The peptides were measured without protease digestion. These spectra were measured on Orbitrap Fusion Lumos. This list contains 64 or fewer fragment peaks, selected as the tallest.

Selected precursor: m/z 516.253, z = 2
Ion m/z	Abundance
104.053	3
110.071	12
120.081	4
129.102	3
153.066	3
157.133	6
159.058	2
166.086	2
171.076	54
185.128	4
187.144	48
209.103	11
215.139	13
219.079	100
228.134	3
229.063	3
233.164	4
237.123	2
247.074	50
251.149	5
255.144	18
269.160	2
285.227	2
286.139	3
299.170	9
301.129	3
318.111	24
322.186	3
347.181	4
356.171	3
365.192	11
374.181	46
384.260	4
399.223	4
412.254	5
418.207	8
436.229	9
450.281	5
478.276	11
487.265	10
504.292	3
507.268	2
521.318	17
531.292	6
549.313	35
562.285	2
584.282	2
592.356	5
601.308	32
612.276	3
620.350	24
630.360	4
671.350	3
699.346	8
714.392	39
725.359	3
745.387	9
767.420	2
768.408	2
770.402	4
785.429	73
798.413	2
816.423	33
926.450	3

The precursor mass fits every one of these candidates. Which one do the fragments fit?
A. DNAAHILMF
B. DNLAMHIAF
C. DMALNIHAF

C fits best.

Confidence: 0.99
Peak annotations:
y1	166.086
y2	237.123
y3	374.181
y4	487.265
y5	601.308
y6	714.392
y7	785.429
b2	247.074
b3	318.111
y3-H2O	356.171
y5-NH3	584.282
y7-NH3	768.408
b2-H2O	229.063
a2	219.079
internal AL-CO	157.133
internal AL	185.128
internal HA	209.103
internal LN	228.134
internal IH	251.149
internal ALN	299.170
internal IHA	322.186
internal NIH	365.192
internal ALNI	412.254
internal NIHA	436.229
internal LNIH	478.276
immonium M	104.053
immonium H	110.071
immonium F	120.081